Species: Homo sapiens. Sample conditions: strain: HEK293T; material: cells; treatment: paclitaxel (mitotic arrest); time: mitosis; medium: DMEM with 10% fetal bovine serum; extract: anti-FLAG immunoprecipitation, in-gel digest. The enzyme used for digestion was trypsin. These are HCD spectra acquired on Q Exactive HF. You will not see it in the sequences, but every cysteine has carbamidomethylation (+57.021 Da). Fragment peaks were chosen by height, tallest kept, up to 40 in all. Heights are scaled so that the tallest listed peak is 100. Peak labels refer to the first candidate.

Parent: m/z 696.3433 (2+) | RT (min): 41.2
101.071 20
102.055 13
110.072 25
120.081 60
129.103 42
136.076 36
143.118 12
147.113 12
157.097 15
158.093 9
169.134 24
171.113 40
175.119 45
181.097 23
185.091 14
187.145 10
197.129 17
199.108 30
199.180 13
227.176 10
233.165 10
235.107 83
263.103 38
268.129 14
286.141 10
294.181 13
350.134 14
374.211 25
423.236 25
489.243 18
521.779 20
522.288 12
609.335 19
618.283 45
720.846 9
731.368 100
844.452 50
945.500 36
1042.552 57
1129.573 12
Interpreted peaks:
175.119 → y(1) +R
374.211 → y(3) +QA
489.243 → y(4) +D
618.283 → y(5) +E
731.368 → y(6) +I
844.452 → y(7) +I
945.500 → y(8) +T
1042.552 → y(9) +P
521.779 → y(9)^2+
263.103 → b(2) +DF
350.134 → b(3) +S
158.093 → y(1)-NH3
235.107 → a(2)
157.097 → SP-CO internal
171.113 → PT-CO internal
181.097 → PT-H2O internal
185.091 → SP internal
199.108 → PT internal
199.180 → II-CO internal
227.176 → II internal
268.129 → SPT-H2O internal
286.141 → SPT internal
101.071 → Imm-Q
102.055 → Imm-E
120.081 → Imm-F
Potential peptides:
#1 DFSPTIIEDQAR [99%]
PTMs: none; Theoretical neutral mass: 1390.6729 Da; Mass error: -0.6 ppm; Protein match: Terminal uridylyltransferase 7 (TUT7, Q5VYS8); Protein positions: 1011-1022; Species: Homo sapiens; Neutral mass: 1390.672 Da; Residues whose order the peaks leave open: D1-F2, Q10-A11